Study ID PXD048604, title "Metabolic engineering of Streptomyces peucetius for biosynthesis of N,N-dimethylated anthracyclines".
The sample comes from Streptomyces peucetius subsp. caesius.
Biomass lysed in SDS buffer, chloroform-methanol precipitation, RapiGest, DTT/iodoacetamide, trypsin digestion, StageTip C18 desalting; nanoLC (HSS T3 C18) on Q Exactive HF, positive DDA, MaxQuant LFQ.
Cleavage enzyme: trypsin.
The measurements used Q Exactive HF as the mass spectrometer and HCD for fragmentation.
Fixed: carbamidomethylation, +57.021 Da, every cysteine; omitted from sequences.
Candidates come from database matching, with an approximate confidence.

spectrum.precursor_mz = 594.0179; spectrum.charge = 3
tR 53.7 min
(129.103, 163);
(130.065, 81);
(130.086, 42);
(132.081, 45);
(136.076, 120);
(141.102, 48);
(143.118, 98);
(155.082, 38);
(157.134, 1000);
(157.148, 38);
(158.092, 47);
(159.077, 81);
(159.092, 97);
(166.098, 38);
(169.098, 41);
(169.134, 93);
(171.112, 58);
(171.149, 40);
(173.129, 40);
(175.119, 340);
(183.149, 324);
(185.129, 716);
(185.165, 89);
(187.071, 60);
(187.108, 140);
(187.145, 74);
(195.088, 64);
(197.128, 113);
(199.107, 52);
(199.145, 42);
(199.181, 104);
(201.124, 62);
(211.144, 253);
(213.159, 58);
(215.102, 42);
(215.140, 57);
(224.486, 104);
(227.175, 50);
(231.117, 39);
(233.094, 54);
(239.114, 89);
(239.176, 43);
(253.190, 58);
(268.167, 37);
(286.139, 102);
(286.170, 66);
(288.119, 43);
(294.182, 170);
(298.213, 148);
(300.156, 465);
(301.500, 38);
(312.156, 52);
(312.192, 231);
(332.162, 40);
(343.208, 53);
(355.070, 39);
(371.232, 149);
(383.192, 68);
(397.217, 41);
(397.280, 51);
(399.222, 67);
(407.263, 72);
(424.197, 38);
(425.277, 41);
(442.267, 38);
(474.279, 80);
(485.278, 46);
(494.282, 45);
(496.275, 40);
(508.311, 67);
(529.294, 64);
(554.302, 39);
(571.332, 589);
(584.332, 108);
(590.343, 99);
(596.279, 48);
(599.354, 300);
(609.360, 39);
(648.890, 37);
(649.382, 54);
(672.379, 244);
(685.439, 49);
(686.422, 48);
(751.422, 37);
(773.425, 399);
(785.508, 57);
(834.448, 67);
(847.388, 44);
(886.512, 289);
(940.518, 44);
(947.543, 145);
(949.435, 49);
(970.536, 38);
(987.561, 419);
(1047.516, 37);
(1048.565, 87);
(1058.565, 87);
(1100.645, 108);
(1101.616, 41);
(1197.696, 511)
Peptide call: ALLADVPLTLTTPGGGKR
Estimated probability: 99%
Formula: C79H138N22O24
Calculated monoisotopic mass: 1779.0254 Da
Error: +3.6 ppm
Bonds covered: 12 of 17
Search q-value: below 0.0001
Measured neutral mass: 1779.032 Da
Residues whose order the peaks leave open: A1-L2, A4-D5, G14-K17
Assigned peaks:
| m/z | ion |
|---|---|
| 155.08 | PG internal |
| 157.13 | a2 |
| 158.09 | y1-NH3 |
| 159.08 | AD-CO internal |
| 169.13 | VP-CO internal |
| 171.11 | TP-CO internal |
| 175.12 | y1 |
| 183.15 | PL-CO internal |
| 185.13 | b2 |
| 187.07 | AD internal |
| 187.11 | DV-CO internal |
| 187.15 | LT-CO internal |
| 197.13 | VP internal |
| 199.11 | TP internal |
| 199.18 | LL-CO internal |
| 211.14 | PL internal |
| 215.10 | DV internal |
| 215.14 | LT internal |
| 227.18 | LL internal |
| 286.14 | ADV internal |
| 286.17 | y6^2 |
| 294.18 | PLT-H2O internal |
| 298.21 | b3 |
| 300.16 | LAD internal |
| 312.16 | DVP internal |
| 312.19 | PLT internal |
| 343.21 | y3-NH3 |
| 383.19 | ADVP internal |
| 397.22 | PGGGK internal |
| 399.22 | LADV internal |
| 425.28 | PLTL internal |
| 474.28 | y5 |
| 485.28 | y10-H2O^2 |
| 494.28 | y10^2 |
| 554.30 | y6-NH3 |
| 571.33 | y6 |
| 590.34 | y12-H2O^2 |
| 599.35 | y12^2 |
| 648.89 | y13^2 |
| 672.38 | y7 |
| 773.43 | y8 |
| 886.51 | y9 |
| 970.54 | y10-NH3 |
| 987.56 | y10 |
| 1100.65 | y11 |
| 1197.70 | y12 |